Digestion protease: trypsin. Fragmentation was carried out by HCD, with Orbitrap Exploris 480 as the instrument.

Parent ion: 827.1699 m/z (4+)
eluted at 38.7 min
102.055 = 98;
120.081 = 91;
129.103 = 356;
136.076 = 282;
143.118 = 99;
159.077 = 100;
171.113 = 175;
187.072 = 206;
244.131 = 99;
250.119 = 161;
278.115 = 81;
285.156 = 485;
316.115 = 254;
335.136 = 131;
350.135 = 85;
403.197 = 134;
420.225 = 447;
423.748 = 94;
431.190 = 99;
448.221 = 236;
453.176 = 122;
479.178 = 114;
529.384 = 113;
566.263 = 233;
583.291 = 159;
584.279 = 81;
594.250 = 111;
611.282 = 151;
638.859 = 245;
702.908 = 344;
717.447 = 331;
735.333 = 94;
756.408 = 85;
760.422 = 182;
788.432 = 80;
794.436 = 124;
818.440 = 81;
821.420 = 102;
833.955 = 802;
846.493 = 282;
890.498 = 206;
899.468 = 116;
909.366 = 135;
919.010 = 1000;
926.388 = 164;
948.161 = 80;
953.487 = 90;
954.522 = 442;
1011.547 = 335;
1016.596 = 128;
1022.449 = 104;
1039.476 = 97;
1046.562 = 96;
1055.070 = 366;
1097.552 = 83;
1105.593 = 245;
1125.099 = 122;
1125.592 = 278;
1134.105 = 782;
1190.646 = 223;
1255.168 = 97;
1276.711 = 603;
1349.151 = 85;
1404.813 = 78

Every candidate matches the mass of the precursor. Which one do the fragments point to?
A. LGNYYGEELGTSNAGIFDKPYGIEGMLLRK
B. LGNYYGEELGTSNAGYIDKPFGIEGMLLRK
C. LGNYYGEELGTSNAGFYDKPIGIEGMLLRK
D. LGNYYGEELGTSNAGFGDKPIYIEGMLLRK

Option A. A count of matched b and y ions gives 28 for A, 22 for B, 22 for C and 21 for D.

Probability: 0.99
Annotated peaks:
919.010,y16++
833.955,y14++
1134.105,y21++
1276.711,y11
285.156,b3
420.225,a4
954.522,y17++
1055.070,y19++
129.103,y1-H2O
702.908,y12++
1011.547,y18++
717.447,y6
136.076,imm Y
846.493,y7
1125.592,y21-NH3++
316.115,internal GEE
1105.593,y20++
638.859,y11++
448.221,b4
1190.646,y22++
187.072,internal GE
890.498,y15++
760.422,y13++
171.113,b2
926.388,b8
250.119,internal NY-CO
583.291,a5
611.282,b5
909.366,b8-NH3
335.136,internal GNY
1016.596,y9
1125.099,y21-H2O++
479.178,internal YGEE
529.384,y4
1022.449,b9-NH3
159.077,internal GT
244.131,internal DK
431.190,b4-NH3
143.118,a2
102.055,imm E
1039.476,b9
1255.168,y23++
1046.562,y19-NH3++
423.748,y7++
120.081,imm F
953.487,y26+++
350.135,internal YGE
756.408,y21+++
278.115,internal NY
1404.813,y12